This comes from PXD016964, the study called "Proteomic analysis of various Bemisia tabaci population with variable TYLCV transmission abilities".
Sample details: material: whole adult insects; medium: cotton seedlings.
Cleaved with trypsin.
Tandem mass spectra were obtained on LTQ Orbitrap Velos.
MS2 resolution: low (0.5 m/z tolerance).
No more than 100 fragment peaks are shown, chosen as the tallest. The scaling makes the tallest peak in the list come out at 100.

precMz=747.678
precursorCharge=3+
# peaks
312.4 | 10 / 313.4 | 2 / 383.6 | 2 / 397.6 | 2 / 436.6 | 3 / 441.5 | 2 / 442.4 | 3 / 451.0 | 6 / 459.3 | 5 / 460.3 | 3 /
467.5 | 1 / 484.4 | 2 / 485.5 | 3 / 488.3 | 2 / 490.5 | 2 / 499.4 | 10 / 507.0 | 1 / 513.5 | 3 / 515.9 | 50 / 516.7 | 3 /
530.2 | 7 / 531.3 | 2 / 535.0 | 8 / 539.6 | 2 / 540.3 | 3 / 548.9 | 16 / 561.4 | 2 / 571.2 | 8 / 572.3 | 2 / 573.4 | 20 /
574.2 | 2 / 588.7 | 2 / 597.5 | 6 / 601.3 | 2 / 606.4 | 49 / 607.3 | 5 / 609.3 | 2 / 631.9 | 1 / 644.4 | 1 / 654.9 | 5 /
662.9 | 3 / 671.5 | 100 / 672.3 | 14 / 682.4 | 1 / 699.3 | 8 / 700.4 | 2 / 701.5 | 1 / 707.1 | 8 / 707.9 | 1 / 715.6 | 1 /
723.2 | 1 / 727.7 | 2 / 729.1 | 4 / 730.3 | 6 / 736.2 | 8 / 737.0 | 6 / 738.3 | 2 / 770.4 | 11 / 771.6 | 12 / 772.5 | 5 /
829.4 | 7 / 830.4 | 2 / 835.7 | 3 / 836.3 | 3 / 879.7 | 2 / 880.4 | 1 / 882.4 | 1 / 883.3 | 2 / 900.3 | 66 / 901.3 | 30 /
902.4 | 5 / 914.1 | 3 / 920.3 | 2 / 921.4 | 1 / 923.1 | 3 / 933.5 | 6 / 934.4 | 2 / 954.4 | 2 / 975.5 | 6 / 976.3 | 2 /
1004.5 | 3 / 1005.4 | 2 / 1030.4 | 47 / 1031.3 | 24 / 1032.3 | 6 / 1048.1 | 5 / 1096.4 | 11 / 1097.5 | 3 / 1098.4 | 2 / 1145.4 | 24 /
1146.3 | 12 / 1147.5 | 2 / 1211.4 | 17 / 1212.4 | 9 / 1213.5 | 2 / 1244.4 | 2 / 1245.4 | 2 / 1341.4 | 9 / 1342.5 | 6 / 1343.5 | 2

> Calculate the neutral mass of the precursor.
It is 2240.012 Da, since (m/z − 1.00728) × 3 gives that value.

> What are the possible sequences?
YQSHQGGAAPVDPYAQSSYSK
Confidence: 99%

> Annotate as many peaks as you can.
499.4 b10++ | 515.9 y9++ or b4+ | 548.9 b11++ | 571.2 y5+ | 572.3 y5+ iso1 | 573.4 y10++ | 606.4 b12++ | 654.9 b13++ | 671.5 y12++ | 699.3 y6+ | 700.4 y6+ iso1 | 707.1 y13++ | 736.2 b14++ | 770.4 y7+ | 771.6 b15++ | 829.4 b8+ | 830.4 b8+ iso1 | 883.3 b9-NH3+ | 900.3 b9+ | 901.3 b9+ iso1 | 933.5 y8+ | 934.4 y8+ iso1 | 975.5 y19++ | 1004.5 b19++ | 1030.4 y9+ | 1031.3 y9+ iso1 | 1096.4 b11+ | 1097.5 b11+ iso1 | 1145.4 y10+ | 1146.3 y10+ iso1 | 1211.4 b12+ | 1212.4 b12+ iso1 | 1341.4 y12+ | 1342.5 y12+ iso1

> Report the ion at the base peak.
m/z: 671.5 | Ion: y12++ | Description: the last 12 residues (PVDPYAQSSYSK), charge 2+

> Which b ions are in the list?
b8, b9, b10, b11, b12, b13, b14, b15 and b19.

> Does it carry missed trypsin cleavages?
None present.

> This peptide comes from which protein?
Uncharacterized protein (BEMITA_LOCUS6157, A0A9P0CDY1), residues 306 to 326.